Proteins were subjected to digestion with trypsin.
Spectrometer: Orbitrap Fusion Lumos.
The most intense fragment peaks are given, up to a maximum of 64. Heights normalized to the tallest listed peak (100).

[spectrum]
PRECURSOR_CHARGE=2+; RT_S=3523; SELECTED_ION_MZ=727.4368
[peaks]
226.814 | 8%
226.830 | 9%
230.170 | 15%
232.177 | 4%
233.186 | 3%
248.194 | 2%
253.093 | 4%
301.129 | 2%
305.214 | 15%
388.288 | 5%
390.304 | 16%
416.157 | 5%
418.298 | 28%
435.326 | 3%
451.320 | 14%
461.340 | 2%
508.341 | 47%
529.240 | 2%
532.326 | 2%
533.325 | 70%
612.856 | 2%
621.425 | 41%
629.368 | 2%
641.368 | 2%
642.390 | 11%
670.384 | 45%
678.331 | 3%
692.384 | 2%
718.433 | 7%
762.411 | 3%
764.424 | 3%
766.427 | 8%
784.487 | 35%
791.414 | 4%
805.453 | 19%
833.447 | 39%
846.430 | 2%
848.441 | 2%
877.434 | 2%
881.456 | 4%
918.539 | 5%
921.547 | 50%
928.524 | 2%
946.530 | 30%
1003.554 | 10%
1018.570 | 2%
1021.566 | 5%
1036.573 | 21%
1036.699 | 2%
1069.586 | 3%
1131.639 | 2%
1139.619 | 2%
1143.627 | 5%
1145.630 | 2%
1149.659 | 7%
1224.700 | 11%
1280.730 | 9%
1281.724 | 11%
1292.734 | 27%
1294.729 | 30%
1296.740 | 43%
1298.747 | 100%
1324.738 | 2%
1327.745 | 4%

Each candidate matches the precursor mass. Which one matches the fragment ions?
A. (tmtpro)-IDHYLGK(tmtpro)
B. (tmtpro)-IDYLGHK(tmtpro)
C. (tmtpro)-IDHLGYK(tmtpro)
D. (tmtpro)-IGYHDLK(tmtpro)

Option A. Matching b and y ions: 12 for A, 6 for B, 8 for C and 4 for D.

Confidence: 0.99
Interpreted peaks: {"533.325": "b2+", "921.547": "y5+", "508.341": "y2+", "670.384": "b3+", "621.425": "y3+", "833.447": "b4+", "784.487": "y4+", "946.530": "b5+", "418.298": "b1+", "1036.573": "y6+", "805.453": "a4+", "390.304": "a1+", "305.214": "intact tag", "451.320": "y1+", "642.390": "a3+", "1003.554": "b6+", "718.433": "precursor-H2O++", "416.157": "internal DHY", "918.539": "a5+", "253.093": "internal DH", "301.129": "internal HY", "529.240": "internal DHYL", "928.524": "b5-H2O+", "1018.570": "y6-H2O+"}